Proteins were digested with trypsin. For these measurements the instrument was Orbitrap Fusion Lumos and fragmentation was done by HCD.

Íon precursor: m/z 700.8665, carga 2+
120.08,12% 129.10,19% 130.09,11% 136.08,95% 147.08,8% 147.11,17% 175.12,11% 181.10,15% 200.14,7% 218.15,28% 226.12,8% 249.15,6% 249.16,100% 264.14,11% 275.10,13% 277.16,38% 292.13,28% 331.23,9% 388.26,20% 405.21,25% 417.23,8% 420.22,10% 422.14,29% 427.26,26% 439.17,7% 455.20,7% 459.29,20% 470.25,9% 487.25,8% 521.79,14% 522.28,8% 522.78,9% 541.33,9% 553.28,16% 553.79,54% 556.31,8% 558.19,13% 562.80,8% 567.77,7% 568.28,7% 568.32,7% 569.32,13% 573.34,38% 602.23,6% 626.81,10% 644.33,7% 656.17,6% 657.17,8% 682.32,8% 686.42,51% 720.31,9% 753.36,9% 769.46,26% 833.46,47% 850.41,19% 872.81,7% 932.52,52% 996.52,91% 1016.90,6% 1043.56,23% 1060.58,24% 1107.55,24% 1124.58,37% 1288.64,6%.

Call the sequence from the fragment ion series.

In neutral form, the 2+ precursor at m/z 700.8665 has a mass of 1399.718 Da.

y ions: C-terminus first, starting mass water plus a proton (19.018):
y1 147.11: +128.09 = K
y2 218.15: +71.04 = A
y3 331.23: +113.08 = L/I
y4 388.26: +57.03 = G
y5 459.29: +71.03 = A
y6 573.34: +114.05 = N
y7 686.42: +113.08 = L/I
y8 833.46: +147.04 = M(+15.99)
y9 996.52: +163.06 = Y
y10 1124.58: +128.06 = Q
From the final y ion to the whole peptide (MH+): 276.15 = a gap that could be L/I + Y

b-ion ladder, read starting at the N-terminus, from a single proton (1.007):
b2 277.16: +276.15 = a gap that could be L/I + Y
b3 405.21: +128.05 = Q
b4 568.28: +163.07 = Y

What the steps support is <gap 276.15>QYM[Oxidation]LNAGLAK; they leave the rest open. L is written for L/I.

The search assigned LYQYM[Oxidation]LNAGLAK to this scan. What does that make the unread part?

276.15 Da is LY, whose residues add up to 276.147.
Total: 1399.717 Da calculated, 1399.718 Da from the precursor.

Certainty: near certain, 99%
Peaks accounted for: 129.10 = y1-H2O; 130.09 = y1-NH3; 136.08 = Imm-Y; 147.11 = y1; 200.14 = y2-H2O; 218.15 = y2; 249.16 = a2; 264.14 = YQ-CO internal; 277.16 = b2; 292.13 = YQ internal; 331.23 = y3; 388.26 = y4; 405.21 = b3; 417.23 = y8++; 439.17 = QYM[Oxidation] internal; 455.20 = YQY internal; 459.29 = y5; 556.31 = y6-NH3; 562.80 = y10++; 568.28 = b4; 573.34 = y6; 602.23 = YQYM[Oxidation] internal; 644.33 = y11++; 686.42 = y7; 769.46 = y8-CH4SO; 833.46 = y8; 932.52 = y9-CH4SO; 996.52 = y9; 1060.58 = y10-CH4SO; 1107.55 = y10-NH3; 1124.58 = y10